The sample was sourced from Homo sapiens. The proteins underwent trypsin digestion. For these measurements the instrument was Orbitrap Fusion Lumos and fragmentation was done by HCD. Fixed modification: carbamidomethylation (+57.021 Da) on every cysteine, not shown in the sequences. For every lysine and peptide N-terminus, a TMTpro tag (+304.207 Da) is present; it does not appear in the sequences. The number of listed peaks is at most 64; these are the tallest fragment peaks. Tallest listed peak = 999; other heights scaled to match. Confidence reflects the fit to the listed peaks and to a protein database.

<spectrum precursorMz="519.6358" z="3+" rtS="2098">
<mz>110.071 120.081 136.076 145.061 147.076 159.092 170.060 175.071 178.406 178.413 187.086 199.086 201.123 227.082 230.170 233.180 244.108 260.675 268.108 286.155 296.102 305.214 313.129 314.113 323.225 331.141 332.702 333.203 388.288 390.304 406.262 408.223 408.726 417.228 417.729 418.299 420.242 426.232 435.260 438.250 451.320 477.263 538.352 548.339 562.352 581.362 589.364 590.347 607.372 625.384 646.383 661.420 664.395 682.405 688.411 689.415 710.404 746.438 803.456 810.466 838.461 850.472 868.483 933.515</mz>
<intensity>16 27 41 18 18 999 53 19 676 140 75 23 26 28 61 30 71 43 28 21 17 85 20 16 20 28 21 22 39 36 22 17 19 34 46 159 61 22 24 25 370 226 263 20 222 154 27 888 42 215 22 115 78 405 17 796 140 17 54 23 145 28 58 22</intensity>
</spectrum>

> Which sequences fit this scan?
DGLVWGSSK - 0.99

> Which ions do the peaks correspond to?
GS internal (145.061); SS-CO internal (147.076); imm. W (159.092); SS internal (175.071); WG internal (244.108); y2-H2O^2 (260.675); VW internal (286.155); cleaved tag (305.214); WGS-H2O internal (313.129); WGS internal (331.141); y4-H2O^2 (332.702); b1 (420.242); y5-NH3^2 (426.232); y1 (451.320); b2 (477.263); y2 (538.352); a3 (562.352); b3 (590.347); y3-H2O (607.372); y3 (625.384); a4 (661.420); y4-H2O (664.395); y4 (682.405); b4 (689.415); y5-H2O (850.472); y5 (868.483)

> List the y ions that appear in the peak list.
y1, y2, y3, y4 and y5.

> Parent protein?
Elongation factor 1-beta (EEF1B2, P24534), residues 168 to 176.